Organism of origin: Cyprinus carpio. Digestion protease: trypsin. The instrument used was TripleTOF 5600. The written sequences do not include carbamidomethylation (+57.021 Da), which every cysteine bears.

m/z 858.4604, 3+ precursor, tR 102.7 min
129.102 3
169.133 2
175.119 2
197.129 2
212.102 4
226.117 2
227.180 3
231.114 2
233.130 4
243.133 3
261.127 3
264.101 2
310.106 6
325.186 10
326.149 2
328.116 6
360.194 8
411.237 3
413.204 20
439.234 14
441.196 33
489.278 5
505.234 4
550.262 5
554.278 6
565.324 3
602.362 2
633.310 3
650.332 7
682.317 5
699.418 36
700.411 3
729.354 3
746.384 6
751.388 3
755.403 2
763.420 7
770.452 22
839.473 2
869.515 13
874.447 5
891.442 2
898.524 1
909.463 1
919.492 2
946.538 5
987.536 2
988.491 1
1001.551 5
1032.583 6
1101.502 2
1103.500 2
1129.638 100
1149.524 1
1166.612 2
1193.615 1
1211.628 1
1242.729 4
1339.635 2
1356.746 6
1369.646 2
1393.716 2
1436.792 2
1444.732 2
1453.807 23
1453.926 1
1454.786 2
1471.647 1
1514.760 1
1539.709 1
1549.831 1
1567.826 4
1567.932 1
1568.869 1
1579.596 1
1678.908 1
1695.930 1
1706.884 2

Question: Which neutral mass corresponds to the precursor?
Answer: 2572.359 Da, calculated as (m/z − 1.00728) × 3.

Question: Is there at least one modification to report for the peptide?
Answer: Yes, this peptide has cyclisation to pyroglutamate on the N-terminus.

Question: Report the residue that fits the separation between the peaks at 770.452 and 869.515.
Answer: The residue matching the gap of 99.063 is valine (V), residue mass 99.068.

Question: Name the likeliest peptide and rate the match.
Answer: [-17.0265]-QSEILQPVQNPNLPYVAPISGGLR (99%)

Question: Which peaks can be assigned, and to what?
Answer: 169.133 = internal-PV-CO, 175.119 = y1, 197.129 = internal-PV, 212.102 = internal-NP, 226.117 = internal-QP, 243.133 = internal-EI, 310.106 = b3-H2O, 325.186 = internal-QPV, 326.149 = internal-NPN, 328.116 = b3, 360.194 = internal-PYV, 413.204 = a4, 439.234 = internal-PVQN, 441.196 = b4, 489.278 = y5, 554.278 = b5, 565.324 = y11²⁺, 602.362 = y6, 699.418 = y7, 770.452 = y8, 839.473 = y16-H2O²⁺, 869.515 = y9, 946.538 = y18²⁺, 988.491 = b9-H2O, 1001.551 = y19-H2O²⁺, 1032.583 = y10, 1129.638 = y11, 1242.729 = y12, 1356.746 = y13, 1436.792 = y14-NH3, 1444.732 = b13, 1453.807 = y14, 1549.831 = y15-H2O, 1678.908 = y16-NH3, 1695.930 = y16

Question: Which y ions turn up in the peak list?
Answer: y1, y5, y6, y7, y8, y9, y10, y11, y12, y13, y14, y16 and y18.

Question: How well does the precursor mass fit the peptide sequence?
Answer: The expected m/z is 858.4623, making the error -2.2 ppm.

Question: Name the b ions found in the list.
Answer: b3, b4, b5 and b13.